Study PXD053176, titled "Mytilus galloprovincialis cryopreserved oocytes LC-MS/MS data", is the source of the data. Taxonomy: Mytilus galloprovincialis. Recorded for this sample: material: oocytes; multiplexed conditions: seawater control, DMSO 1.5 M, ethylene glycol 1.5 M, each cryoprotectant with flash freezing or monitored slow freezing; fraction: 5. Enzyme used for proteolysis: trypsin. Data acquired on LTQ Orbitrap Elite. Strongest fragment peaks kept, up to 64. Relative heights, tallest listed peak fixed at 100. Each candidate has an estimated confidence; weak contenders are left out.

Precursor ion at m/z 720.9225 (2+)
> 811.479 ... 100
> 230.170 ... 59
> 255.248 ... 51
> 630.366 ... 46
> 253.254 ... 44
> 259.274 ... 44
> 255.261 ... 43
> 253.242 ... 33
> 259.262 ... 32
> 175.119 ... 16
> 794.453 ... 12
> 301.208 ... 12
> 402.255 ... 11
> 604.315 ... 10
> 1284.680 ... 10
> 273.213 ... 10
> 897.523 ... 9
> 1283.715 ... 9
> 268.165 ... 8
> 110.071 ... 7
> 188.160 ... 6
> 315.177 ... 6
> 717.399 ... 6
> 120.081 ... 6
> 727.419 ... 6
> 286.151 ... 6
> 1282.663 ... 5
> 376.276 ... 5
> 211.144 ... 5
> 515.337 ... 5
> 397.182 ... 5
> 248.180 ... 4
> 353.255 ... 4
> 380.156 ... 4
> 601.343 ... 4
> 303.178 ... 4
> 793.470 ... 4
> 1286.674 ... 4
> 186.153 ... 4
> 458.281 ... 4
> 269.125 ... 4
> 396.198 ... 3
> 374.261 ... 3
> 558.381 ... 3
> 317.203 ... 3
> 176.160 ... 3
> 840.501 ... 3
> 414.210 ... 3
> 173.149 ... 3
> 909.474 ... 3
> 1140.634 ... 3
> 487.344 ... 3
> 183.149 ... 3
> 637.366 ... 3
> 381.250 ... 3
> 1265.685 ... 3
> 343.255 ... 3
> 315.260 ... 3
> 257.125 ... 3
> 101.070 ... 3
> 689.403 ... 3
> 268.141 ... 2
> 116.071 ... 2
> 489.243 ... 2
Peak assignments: 175.119 (y1) | 303.178 (y2) | 601.343 (y5) | 811.479 (y7) | 1140.634 (y10) | 301.208 (b1) | 402.255 (b2) | 515.337 (b3) | 630.366 (b4) | 727.419 (b5) | 840.501 (b6) | 897.523 (b7) | 286.151 (y2-NH3) | 414.210 (y3-NH3) | 794.453 (y7-NH3) | 909.474 (y8-NH3) | 273.213 (a1) | 374.261 (a2) | 487.344 (a3) | 268.165 (internal PLG) | 381.250 (internal PLGL) | 637.366 (internal PLGLQQ) | 101.070 (Imm-Q) | 230.170 (intact tag)
Peptide call: [+229.1629]-ATLDPLGLQQR
Certainty: 99%
Lower-ranked matches: -
Modified residues: a TMT 6/10/11-plex tag on the N-terminus | Molecular formula: C60[13C]4H110N17[15N]O19 | Bonds covered: 9 of 10 | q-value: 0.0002 | Observed mass: 1439.830 Da | Residues the ladder does not order: L8-Q9